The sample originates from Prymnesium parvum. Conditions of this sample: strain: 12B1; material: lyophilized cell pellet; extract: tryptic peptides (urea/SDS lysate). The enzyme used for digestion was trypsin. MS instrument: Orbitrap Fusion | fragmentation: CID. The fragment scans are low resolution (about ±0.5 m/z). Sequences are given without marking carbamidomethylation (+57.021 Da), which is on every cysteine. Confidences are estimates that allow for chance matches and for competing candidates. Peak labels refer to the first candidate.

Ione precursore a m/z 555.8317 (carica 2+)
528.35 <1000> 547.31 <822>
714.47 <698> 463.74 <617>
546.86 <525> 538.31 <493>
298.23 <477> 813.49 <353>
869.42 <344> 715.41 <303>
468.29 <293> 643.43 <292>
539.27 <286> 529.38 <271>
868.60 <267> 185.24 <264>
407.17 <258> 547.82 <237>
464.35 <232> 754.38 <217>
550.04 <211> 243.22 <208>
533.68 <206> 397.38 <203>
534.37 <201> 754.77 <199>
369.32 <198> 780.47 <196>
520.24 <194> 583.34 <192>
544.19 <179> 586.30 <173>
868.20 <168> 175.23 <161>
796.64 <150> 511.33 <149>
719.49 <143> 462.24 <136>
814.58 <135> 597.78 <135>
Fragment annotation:
ion	m/z
y1	175.23
b2	185.24
b3	298.23
a4	369.32
b4	397.38
y8²⁺	463.74
b5	468.29
y4-NH3 or y9-H2O²⁺	511.33
y4	528.35
y4 M+1	529.38
precursor-H2O²⁺	547.31
b6	583.34
y5	643.43
y6	714.47
y6 M+1	715.41
a8	780.47
y7	813.49
y7 M+1	814.58
Ranking:
#1 ALLVADPQKR | 0.99
PTMs: none; Elemental formula: C49H87N15O14; Precursor error: -6.2 ppm; Matched intensity: 56%; Precursor neutral mass: 1109.649 Da; Order not fixed by the main ion series: A1-L2, P7-K9